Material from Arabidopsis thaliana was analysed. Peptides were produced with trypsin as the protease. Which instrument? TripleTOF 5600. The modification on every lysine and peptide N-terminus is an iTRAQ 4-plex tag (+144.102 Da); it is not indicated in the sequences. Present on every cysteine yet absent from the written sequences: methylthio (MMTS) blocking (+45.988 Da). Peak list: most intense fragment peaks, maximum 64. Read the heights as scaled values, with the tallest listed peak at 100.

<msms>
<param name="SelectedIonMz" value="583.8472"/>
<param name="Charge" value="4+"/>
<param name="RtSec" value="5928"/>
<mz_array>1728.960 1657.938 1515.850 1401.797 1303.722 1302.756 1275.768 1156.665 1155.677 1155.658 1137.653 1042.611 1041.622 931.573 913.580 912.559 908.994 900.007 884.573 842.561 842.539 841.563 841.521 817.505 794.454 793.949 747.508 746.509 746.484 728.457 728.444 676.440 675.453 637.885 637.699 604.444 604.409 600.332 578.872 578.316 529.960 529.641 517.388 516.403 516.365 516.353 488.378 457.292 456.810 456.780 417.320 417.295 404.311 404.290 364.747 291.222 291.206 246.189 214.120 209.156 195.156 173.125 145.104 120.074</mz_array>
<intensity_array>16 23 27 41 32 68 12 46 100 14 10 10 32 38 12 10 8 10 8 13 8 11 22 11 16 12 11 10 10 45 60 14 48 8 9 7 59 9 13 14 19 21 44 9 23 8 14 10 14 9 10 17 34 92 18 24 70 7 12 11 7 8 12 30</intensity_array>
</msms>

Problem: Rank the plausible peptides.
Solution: {"KVPDLAENFVNAAASLLK": 0.99}

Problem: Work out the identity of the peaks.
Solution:
mz,ion
209.156,b1++
214.120,internal AAA
364.747,y6-H2O++
457.292,y8-H2O++
488.378,a2
516.365,b2
517.388,y3
604.409,y4
675.453,y5
728.457,b4
746.484,y6
793.949,b12++
794.454,y14-NH3++
900.007,y16-H2O++
908.994,y16++
912.559,b6
931.573,y8
1041.622,b7
1137.653,b8-H2O
1155.658,b8
1401.797,b10
1515.850,b11
1657.938,b13
1728.960,b14

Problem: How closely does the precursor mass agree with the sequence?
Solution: Error in ppm: +3.0 (calculated m/z 583.8455).

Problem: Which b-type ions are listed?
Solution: b1, b2, b4, b6, b7, b8, b10, b11, b12, b13 and b14.

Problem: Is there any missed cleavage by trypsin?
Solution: 1 altogether: after K1.

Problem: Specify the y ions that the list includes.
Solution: y3, y4, y5, y6, y8 and y16.